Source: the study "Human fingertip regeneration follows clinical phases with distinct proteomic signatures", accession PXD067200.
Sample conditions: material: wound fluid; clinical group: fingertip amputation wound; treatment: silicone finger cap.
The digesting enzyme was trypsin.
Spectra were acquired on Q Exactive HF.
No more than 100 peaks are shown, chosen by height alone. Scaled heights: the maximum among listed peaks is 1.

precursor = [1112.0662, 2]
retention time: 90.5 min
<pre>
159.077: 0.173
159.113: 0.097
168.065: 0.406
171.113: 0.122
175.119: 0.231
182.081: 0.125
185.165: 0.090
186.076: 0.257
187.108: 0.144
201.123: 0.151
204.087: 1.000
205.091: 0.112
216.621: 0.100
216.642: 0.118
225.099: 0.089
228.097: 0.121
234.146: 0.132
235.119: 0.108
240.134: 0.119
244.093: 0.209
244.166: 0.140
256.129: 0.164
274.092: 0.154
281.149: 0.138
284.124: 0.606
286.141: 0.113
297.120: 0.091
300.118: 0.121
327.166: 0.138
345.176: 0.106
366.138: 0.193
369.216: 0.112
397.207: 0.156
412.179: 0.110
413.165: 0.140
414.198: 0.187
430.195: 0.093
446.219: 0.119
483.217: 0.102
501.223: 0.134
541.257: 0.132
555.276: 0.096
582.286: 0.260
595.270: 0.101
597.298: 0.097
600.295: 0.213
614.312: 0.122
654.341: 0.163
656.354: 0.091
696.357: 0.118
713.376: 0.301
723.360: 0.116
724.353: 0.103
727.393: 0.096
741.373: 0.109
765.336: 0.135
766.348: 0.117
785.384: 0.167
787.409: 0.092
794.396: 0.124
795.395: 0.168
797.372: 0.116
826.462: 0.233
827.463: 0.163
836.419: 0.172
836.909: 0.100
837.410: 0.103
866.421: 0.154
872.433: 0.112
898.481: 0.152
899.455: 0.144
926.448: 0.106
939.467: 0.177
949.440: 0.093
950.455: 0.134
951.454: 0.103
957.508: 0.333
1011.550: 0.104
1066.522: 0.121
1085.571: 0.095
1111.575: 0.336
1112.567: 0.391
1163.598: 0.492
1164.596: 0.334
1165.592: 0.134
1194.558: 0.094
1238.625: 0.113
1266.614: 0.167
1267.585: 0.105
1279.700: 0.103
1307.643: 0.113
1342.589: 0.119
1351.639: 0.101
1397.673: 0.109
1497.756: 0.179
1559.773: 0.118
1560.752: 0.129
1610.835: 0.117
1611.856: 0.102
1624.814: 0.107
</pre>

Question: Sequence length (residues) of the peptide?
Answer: 21 residues.

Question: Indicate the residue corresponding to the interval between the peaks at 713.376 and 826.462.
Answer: Between the peaks lies a gap of 113.086, matching leucine or isoleucine (L/I), for which the residue mass is 113.084.

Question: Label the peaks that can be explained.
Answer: y1 +Y (182.081) | y2 +V (281.149) | y9 (926.448) | y12 +KPD (1266.614) | y13 +M (1397.673) | b2 +AV (171.113) | b3 +D (286.141) | b4 +Q (414.198) | b5 +S (501.223) | b6 +V (600.295) | b7 +L (713.376) | b8 +L (826.462) | b9 +M (957.508) | b14 (1497.756) | b15 +L (1610.835) | y6-H2O (595.270) | b5-H2O (483.217) | b6-H2O (582.286) | b7-NH3 (696.357) | int(PDA) (284.124) | int(ASSV) (345.176) | int(PDAE) (413.165) | int(VDQS) (430.195) | b8 isotope (827.463)

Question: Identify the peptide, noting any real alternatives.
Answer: AVDQSVLLMKPDAELSASSVY
P(correct): 0.99
Competing matches: n/a

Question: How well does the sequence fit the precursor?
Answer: Referenced to the computed m/z of 1112.0643, the error is +1.7 ppm.